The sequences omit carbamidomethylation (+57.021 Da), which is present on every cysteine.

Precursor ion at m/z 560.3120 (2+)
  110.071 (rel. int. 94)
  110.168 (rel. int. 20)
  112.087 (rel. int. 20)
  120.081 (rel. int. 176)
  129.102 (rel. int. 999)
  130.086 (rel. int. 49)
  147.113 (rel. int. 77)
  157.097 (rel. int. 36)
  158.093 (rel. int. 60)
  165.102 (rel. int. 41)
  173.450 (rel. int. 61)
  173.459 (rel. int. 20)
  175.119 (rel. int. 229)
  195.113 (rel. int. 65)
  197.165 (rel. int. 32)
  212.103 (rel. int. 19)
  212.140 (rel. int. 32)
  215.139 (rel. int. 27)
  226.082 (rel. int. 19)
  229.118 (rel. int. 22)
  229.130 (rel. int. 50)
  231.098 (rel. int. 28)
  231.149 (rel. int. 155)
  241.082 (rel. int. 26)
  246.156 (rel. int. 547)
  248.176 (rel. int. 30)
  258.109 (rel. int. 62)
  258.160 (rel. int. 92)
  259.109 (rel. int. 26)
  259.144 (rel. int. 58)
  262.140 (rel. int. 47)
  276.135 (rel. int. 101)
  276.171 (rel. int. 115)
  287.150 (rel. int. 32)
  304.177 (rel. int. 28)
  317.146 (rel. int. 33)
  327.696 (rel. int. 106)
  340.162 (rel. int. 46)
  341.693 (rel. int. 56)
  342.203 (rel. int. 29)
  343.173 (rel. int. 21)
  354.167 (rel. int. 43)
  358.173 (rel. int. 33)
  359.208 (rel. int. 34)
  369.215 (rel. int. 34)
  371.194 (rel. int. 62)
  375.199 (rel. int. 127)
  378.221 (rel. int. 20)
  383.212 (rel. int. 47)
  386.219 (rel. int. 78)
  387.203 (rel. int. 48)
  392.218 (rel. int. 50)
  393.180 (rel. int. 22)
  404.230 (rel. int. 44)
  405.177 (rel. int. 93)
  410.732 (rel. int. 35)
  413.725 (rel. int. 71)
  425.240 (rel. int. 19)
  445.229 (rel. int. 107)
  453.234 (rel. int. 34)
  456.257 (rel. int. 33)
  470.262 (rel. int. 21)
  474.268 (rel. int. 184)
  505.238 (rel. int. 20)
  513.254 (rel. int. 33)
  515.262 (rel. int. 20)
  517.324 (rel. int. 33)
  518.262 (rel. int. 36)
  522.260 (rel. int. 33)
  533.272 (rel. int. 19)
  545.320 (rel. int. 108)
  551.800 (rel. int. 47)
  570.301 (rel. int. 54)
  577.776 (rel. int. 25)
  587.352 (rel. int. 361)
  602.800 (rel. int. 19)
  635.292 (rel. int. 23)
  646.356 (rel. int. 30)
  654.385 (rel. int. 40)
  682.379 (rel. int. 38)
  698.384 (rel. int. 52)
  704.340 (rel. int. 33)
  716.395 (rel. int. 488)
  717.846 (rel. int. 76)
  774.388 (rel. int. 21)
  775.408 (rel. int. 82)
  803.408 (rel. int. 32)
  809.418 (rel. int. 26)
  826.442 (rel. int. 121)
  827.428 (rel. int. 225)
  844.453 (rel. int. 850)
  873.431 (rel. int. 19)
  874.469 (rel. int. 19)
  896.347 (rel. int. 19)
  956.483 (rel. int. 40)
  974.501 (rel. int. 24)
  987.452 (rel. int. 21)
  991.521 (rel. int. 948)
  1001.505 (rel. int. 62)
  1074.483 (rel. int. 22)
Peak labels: y1 +R 175.119 | y2 +A 246.156 | y3 +E 375.199 | y4 +V 474.268 | y5 +L 587.352 | y6 +E 716.395 | y7 +Q 844.453 | y8 +F 991.521 | b2 +KF 276.171 | b3 +Q 404.230 | b4 +E 533.272 | b5 +L 646.356 | b7 +VE 874.469 | y1-NH3 158.093 | y2-NH3 229.130 | y3-NH3 358.173 | y4-H2O 456.257 | y6-H2O 698.384 | y7-H2O 826.442 | y7-NH3 827.428 | y7-H2O^2 413.725 | y8-NH3 974.501 | b2-H2O 258.160 | b2-NH3 259.144 | b3-H2O 386.219 | b3-NH3 387.203 | b4-H2O 515.262 | a2 248.176 | precursor-NH3^2 551.800 | internal VE 229.118 | internal QE 258.109 | internal FQ 276.135 | internal ELV 342.203 | internal QEL 371.194 | internal FQE 405.177 | internal QELV 470.262 | internal FQEL 518.262 | immonium R-NH3 112.087 | immonium F 120.081
Top hit: KFQELVEAR (confidence 99%)
Modified residues: none | Chemical formula: C50H82N14O15 | Calculated monoisotopic mass: 1118.6084 Da | Mass error: +0.9 ppm | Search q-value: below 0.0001 | Protein's organism: Fusobacterium nucleatum | Precursor neutral mass: 1118.609 Da
Probably co-isolated: FRIQHTMEENMDK [z=3] - y1 147.113 | y2 262.140 | b2 304.177 | y3 393.180 | b4 545.320 | b5 682.379 | y7 896.347

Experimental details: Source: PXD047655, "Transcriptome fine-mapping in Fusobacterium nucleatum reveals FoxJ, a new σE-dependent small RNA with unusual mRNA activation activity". Sample species: Fusobacterium nucleatum subsp. nucleatum ATCC 23726. Experimental condition: strain: ATCC 23726; material: cells; genome: NZ_CP028109.1. Digested with trypsin. How were the spectra acquired? On Orbitrap Fusion, using HCD.